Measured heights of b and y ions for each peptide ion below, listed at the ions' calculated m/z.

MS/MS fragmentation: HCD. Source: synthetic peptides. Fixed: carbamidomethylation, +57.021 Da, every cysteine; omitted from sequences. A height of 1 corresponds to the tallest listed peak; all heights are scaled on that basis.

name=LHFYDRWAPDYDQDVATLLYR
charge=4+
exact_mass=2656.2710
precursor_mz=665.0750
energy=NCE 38
175.119 (0.28) y1
251.150 (0.63) b2
278.142 (0.01) b6(3+)
338.182 (0.13) y2
398.219 (0.15) b3
451.266 (0.30) y3
509.748 (0.03) b7(2+)
545.267 (0.11) b8(2+)
564.350 (0.19) y4
651.307 (0.14) b10(2+)
665.398 (1.00) y5
676.309 (0.03) b5
732.838 (0.05) b11(2+)
736.435 (0.57) y6
790.352 (0.05) b12(2+)
832.410 (0.05) b6
835.504 (0.09) y7
854.381 (0.03) b13(2+)
950.531 (0.08) y8
1018.489 (0.05) b7
1089.526 (0.18) b8
1301.606 (0.04) b10

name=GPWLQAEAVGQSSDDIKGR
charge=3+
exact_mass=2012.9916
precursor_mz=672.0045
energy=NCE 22
155.081 (0.17) b2
175.119 (0.03) y1
232.140 (0.06) y2
237.163 (0.03) y4(2+)
341.161 (0.51) b3
439.222 (0.04) y8(2+)
454.245 (0.33) b4
503.252 (0.04) y9(2+)
531.762 (0.18) y10(2+)
581.297 (0.11) y11(2+)
582.303 (0.21) b5
616.815 (0.16) y12(2+)
653.341 (0.40) b6
681.336 (0.28) y13(2+)
716.855 (0.77) y14(2+)
780.884 (1.00) y15(2+)
782.383 (0.09) b7
790.405 (0.05) y7
837.426 (0.65) y16(2+)
853.420 (0.05) b8
877.437 (0.09) y8
930.466 (0.32) y17(2+)
952.489 (0.07) b9
1062.517 (0.07) y10

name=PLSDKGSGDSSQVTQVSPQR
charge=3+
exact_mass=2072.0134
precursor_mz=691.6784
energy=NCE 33
175.119 (0.13) y1
200.619 (0.03) y3(2+)
211.144 (0.22) b2
244.135 (0.03) y4(2+)
298.176 (0.07) b3
303.178 (0.03) y2
400.230 (0.32) y3
408.222 (0.05) y7(2+)
413.203 (0.09) b4
429.204 (0.02) b9(2+)
472.720 (0.05) b10(2+)
487.262 (0.80) y4
516.236 (0.14) b11(2+)
541.298 (0.04) b5
580.265 (0.25) b12(2+)
586.331 (0.62) y5
598.320 (0.04) b6
629.799 (0.07) b13(2+)
680.323 (0.07) b14(2+)
685.352 (0.04) b7
714.389 (0.44) y6
744.352 (0.05) b15(2+)
815.437 (1.00) y7
837.402 (0.02) b17(2+)
857.400 (0.10) b9
914.505 (0.31) y8
931.946 (0.06) y18(2+)
944.432 (0.07) b10
988.488 (0.04) y19(2+)
1031.464 (0.10) b11
1042.564 (0.04) y9
1159.523 (0.16) b12
1258.591 (0.05) b13
1331.655 (0.02) y12

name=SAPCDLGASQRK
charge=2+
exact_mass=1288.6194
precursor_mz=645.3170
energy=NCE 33
147.113 (0.01) y1
159.076 (0.03) b2
256.129 (0.01) b3
303.214 (0.01) y2
380.227 (0.01) y7(2+)
416.160 (0.01) b4
431.272 (0.01) y3
437.741 (0.01) y8(2+)
517.756 (0.05) y9(2+)
518.305 (0.02) y4
531.187 (0.01) b5
566.282 (1.00) y10(2+)
589.342 (0.02) y5
601.801 (0.03) y11(2+)
644.271 (0.01) b6
646.363 (0.13) y6
701.292 (0.01) b7
759.447 (0.08) y7
772.329 (0.01) b8
874.474 (0.09) y8
1034.505 (0.06) y9
1131.557 (0.06) y10
1143.521 (0.01) b11

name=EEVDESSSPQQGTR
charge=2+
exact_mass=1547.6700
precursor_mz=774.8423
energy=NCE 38
175.119 (0.17) y1
259.092 (0.94) b2
333.188 (0.18) y3
461.247 (0.17) y4
473.188 (0.05) b4
686.358 (1.00) y6
773.390 (0.45) y7
860.422 (0.65) y8
947.454 (0.97) y9
1076.497 (0.39) y10
1191.524 (0.61) y11
1290.592 (0.19) y12

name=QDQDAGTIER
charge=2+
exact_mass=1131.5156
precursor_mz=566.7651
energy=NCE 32
175.119 (0.22) y1
244.093 (0.29) b2
304.162 (0.19) y2
372.151 (0.06) b3
417.246 (0.20) y3
445.222 (0.01) y8(2+)
487.178 (0.02) b4
518.293 (0.18) y4
575.315 (1.00) y5
646.352 (0.73) y6
761.379 (0.58) y7
889.437 (0.34) y8
958.411 (0.01) b9
1004.464 (0.17) y9

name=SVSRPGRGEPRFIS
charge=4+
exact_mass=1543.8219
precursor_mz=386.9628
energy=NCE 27
106.050 (0.04) y1
187.108 (0.02) b2
393.883 (0.04) b11(3+)
424.570 (0.04) y11(3+)
442.906 (0.03) b12(3+)
453.581 (1.00) y12(3+)
463.744 (0.01) b9(2+)
480.600 (0.03) b13(3+)
481.264 (0.01) y8(2+)
486.604 (0.27) y13(3+)
558.301 (0.07) y10(2+)
619.356 (0.03) y5
805.420 (0.01) y7

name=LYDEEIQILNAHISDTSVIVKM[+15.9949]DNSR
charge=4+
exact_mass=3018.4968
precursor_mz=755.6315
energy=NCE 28
175.119 (0.07) y1
277.155 (0.40) b2
376.194 (0.07) y3
392.182 (0.20) b3
489.755 (0.10) y8(2+)
491.221 (0.04) y4
521.224 (0.08) b4
633.330 (0.12) y11(2+)
634.983 (0.06) y17(3+)
638.256 (0.08) y5
650.267 (0.09) b5
672.677 (0.14) y18(3+)
710.372 (0.20) y19(3+)
734.359 (0.36) y13(2+)
753.058 (0.28) y20(3+)
766.351 (0.14) y6
790.753 (0.41) y21(3+)
790.901 (0.10) y14(2+)
833.767 (0.18) y22(3+)
859.431 (0.21) y15(2+)
865.420 (0.12) y7
876.781 (0.21) y23(3+)
891.409 (0.09) b7
915.124 (1.00) y24(3+)
951.971 (0.24) y17(2+)
969.478 (0.24) y25(3+)
978.504 (0.12) y8
1008.513 (0.38) y18(2+)
1065.055 (0.21) y19(2+)
1129.084 (0.19) y20(2+)